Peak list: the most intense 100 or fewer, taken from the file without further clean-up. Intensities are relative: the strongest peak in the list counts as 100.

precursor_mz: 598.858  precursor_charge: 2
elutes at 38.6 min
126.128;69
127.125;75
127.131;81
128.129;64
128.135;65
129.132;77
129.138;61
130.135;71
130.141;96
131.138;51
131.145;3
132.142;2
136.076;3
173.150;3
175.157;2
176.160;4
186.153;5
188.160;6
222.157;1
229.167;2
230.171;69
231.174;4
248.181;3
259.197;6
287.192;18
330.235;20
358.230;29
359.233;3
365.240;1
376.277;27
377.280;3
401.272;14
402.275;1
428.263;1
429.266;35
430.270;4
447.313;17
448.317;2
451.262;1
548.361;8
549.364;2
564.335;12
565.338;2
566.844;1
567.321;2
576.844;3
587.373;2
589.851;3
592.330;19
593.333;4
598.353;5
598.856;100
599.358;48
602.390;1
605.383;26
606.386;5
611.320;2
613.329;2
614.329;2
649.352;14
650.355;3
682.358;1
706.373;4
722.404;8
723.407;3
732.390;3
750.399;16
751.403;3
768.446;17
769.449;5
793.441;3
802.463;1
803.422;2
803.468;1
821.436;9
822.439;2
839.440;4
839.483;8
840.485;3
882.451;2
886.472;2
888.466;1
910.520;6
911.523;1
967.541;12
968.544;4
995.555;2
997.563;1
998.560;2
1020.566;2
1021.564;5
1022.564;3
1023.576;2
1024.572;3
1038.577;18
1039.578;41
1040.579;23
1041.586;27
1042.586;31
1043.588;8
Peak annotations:
ion	m/z
reporter ion	126.128
reporter ion	127.125
reporter ion	127.131
reporter ion	128.129
reporter ion	128.135
reporter ion	129.132
reporter ion	129.138
reporter ion	130.135
reporter ion	130.141
reporter ion	131.138
reporter ion	131.145
reporter ion iso1	132.142
imm. Y	136.076
cleaved tag	230.171
cleaved tag iso1	231.174
a1	259.197
b1	287.192
a2	330.235
b2	358.230
b2 iso1	359.233
y1	376.277
y1 iso1	377.280
a3	401.272
a3 iso1	402.275
b3	429.266
b3 iso1	430.270
y2	447.313
y2 iso1	448.317
y3	548.361
y3 iso1	549.364
a4	564.335
a4 iso1	565.338
y4-H2O	587.373
precursor-H2O^2	589.851
b4	592.330
b4 iso1	593.333
precursor^2	598.856
precursor^2 iso1	599.358
y4	605.383
y4 iso1	606.386
b5	649.352
b5 iso1	650.355
a6	722.404
a6 iso1	723.407
b6-H2O	732.390
b6	750.399
b6 iso1	751.403
y5	768.446
y5 iso1	769.449
a7	793.441
b7-H2O	803.422
b7	821.436
b7 iso1	822.439
y6	839.483
y6 iso1	840.485
y7	910.520
y7 iso1	911.523
Assignment: [+229.1629]-GAAYGTAK[+229.1629]
Certainty: 0.99
Chemical formula: C48[13C]8H91N11[15N]2O15
Calculated mass: 1195.6967 Da
Intensity explained: 84%
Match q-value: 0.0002
Neutral mass: 1195.701 Da
Peptide ends: one end was not made by the enzyme
Order taken from the database: none

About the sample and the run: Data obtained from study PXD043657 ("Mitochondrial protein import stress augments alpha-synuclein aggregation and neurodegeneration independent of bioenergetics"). The sample analysed here came from Mus musculus. Recorded for this sample: material: spinal cord, Triton X-100 insoluble fraction; extract: 0.5% Triton X-100 insoluble fraction. The proteins were cleaved with trypsin. The mass spectrometer was Orbitrap Fusion Lumos.